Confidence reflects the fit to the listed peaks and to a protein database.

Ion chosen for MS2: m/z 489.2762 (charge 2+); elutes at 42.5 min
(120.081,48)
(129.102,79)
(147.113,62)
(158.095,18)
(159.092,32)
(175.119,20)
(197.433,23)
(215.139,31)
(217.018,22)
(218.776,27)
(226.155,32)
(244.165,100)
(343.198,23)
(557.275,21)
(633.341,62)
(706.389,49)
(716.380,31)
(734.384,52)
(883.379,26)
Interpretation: ERFSLTPK
Match probability: 75%
Other possibilities: anything else [25%]
Fragment annotation:
immonium F	120.081
y1-H2O	129.102
y1	147.113
LT internal	215.139
y2-H2O	226.155
y2	244.165
b5	633.341
a6	706.389
b6-H2O	716.380
b6	734.384

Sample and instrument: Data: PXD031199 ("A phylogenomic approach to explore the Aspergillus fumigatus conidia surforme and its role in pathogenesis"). Experimental condition: material: conidial surface peptides (trypsin shaving); medium: potato dextrose agar. Digestion protease: trypsin. The instrument was Q Exactive HF.